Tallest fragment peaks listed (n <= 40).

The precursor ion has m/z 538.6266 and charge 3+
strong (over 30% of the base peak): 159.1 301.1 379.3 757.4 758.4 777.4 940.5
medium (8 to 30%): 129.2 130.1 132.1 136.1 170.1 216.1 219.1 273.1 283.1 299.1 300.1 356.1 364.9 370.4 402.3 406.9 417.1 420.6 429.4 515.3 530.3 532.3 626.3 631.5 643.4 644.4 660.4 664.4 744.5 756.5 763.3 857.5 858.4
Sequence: WSIKQITPQQQEK
ID confidence: 98%
Runners-up: none in contention
Calculated mass: 1612.8573 Da
Mass error: +0.4 ppm
Share of listed intensity explained: 47%
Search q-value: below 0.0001
Source protein: DNA-dependent protein kinase catalytic subunit (PRKDC, P78527)
Residues: 1039-1051
Precursor neutral mass: 1612.858 Da
Stretches of unproven order: W1-K4, Q10-K13
Annotation: 129.2 y1-H2O; 159.1 immonium W; 379.3 y6 2+; 429.4 b7 2+; 515.3 b4; 532.3 y4; 626.3 b5-NH3; 643.4 b5; 644.4 b5 M+1; 660.4 y5; 756.5 b6; 757.4 y6; 758.4 y6 M+1; 857.5 b7; 858.4 y7

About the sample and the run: Taxon: Homo sapiens. Sample details: strain: HEK; material: cell lysate; extract: GFP-Trap immunoprecipitation, on-bead trypsin/LysC digest; time: 2 days after transfection. The sample was digested using trypsin. For these measurements the instrument was Orbitrap Fusion and fragmentation was done by HCD. Fragment tolerance: 0.5 m/z.